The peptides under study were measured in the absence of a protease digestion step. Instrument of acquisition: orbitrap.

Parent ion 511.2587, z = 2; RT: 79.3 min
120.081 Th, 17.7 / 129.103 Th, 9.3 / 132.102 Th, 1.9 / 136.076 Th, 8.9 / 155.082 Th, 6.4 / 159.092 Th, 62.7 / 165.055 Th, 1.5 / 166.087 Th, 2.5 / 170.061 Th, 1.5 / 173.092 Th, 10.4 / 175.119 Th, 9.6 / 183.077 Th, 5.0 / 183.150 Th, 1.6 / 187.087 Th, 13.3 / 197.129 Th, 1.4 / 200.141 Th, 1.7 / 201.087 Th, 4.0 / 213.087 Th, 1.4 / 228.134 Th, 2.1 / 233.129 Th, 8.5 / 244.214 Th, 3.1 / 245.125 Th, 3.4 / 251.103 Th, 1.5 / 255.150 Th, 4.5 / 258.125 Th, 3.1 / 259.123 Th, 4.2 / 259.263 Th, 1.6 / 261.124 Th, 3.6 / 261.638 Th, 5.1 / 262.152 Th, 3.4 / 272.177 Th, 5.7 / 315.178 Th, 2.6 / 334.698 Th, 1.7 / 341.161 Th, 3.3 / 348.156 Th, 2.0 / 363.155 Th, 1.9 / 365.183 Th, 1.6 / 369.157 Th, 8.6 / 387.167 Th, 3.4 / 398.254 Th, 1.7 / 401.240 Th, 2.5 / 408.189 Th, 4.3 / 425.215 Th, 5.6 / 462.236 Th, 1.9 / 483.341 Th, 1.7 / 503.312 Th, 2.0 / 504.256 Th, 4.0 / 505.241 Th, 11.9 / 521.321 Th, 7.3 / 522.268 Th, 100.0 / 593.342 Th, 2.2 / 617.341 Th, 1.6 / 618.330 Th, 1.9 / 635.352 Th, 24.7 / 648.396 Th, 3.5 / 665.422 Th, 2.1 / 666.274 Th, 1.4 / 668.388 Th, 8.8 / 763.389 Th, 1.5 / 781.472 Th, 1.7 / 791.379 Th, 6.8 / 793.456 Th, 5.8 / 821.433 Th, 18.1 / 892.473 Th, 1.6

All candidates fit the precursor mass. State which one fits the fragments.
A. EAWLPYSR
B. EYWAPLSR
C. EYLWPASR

Option: A; peptide: EAWLPYSR. Series b and y, matched ions: 10 for A, 3 for B and 3 for C.

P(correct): 0.99
Matched peaks: 522.268 -> y4; 159.092 -> imm. W; 635.352 -> y5; 821.433 -> y6; 505.241 -> y4-17; 173.092 -> a2; 175.119 -> y1; 136.076 -> imm. Y; 369.157 -> b3-18; 233.129 -> internal-PY-28; 425.215 -> y3; 261.638 -> y4^2; 183.077 -> b2-18; 408.189 -> y3-17; 201.087 -> b2; 504.256 -> y4-18; 261.124 -> internal-PY; 245.125 -> y2-17; 387.167 -> b3; 262.152 -> y2; 258.125 -> internal-AW; 348.156 -> internal-PYS; 618.330 -> y5-17; 892.473 -> y7; 617.341 -> y5-18; 251.103 -> internal-YS